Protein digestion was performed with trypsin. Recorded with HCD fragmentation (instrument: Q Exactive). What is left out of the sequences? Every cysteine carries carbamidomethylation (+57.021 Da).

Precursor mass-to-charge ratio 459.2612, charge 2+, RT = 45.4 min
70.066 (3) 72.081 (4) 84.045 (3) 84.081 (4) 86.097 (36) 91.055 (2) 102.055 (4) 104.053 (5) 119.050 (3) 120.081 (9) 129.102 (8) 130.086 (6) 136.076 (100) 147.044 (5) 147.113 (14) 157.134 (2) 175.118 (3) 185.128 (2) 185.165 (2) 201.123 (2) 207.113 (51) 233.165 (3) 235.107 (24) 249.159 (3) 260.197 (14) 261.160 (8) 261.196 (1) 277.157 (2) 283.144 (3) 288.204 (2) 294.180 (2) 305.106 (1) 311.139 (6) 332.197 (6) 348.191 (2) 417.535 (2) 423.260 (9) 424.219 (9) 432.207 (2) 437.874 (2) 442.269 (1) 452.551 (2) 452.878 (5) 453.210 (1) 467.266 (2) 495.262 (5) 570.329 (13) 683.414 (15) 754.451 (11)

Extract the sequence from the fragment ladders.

The precursor m/z of 459.2612 at charge 2+ translates to a neutral mass of 916.508 Da.

Reading the y ions from the C-terminus, with water plus a proton (19.018) as the start:
y1 147.113: +128.095 = K
y2 260.197: +113.084 = L/I
y3 423.260: +163.063 = Y
y4 570.329: +147.069 = F
y5 683.414: +113.085 = L/I
y6 754.451: +71.037 = A
From: last y ion; to: whole peptide (MH+); difference: 163.06 = Y

Starting from a proton (1.007), the b series reads from the N-terminus:
b2 235.107: +234.100 = a gap, perhaps A + Y, or F + S, or H + P
b3 348.191: +113.084 = L/I
b4 495.262: +147.071 = F
Delta mass, final b ion to full peptide (MH+ minus water): 404.24 = a stretch of undetermined residues

Peptide: YAIFYIK | calculated mass: 916.506 Da. Caveat: nothing in these steps tells L from I.

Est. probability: 0.99
Fragment ions: 136.076 imm Y; 207.113 a2; 86.097 imm L/I; 235.107 b2; 683.414 y5; 147.113 y1; 260.197 y2; 570.329 y4; 754.451 y6; 120.081 imm F; 423.260 y3; 261.160 internal IF; 129.102 y1-H2O; 311.139 internal FY; 332.197 internal AIF; 130.086 y1-NH3; 495.262 b4; 84.081 imm K-NH3; 283.144 internal FY-CO; 233.165 internal IF-CO; 185.128 internal AI; 348.191 b3; 157.134 internal AI-CO; 467.266 a4; 277.157 y4-NH3++